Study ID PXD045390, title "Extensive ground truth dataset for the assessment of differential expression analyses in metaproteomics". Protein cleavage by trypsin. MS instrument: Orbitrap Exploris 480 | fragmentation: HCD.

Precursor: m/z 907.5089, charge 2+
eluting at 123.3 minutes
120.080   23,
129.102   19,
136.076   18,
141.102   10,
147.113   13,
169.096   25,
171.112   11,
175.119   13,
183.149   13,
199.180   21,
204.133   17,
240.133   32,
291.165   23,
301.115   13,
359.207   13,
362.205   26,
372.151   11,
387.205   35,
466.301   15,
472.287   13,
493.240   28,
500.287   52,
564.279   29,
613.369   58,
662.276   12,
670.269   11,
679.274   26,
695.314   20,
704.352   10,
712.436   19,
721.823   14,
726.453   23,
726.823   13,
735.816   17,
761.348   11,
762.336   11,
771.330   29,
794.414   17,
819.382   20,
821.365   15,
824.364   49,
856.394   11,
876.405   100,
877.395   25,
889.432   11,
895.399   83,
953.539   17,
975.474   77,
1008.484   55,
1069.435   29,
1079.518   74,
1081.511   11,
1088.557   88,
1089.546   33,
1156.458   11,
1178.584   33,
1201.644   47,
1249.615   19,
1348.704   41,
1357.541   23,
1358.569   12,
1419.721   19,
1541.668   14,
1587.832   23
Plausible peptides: {"ILPAAFIIVGDSIEEAR": "99%"}
Formula: C83H136N20O25
Calculated monoisotopic mass: 1812.9985 Da
Precursor error: +2.6 ppm
Matched intensity: 39%
Bonds covered: 9 of 16
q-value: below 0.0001
Peak assignments: 120.080 (Imm-F) | 175.119 (y1) | 199.180 (a2) | 240.133 (int PAA) | 466.301 (b5) | 500.287 (int PAAFI) | 613.369 (b6) | 704.352 (y6) | 726.453 (b7) | 794.414 (y15²⁺) | 819.382 (y7) | 876.405 (y8) | 975.474 (y9) | 1088.557 (y10) | 1201.644 (y11) | 1348.704 (y12) | 1587.832 (y15)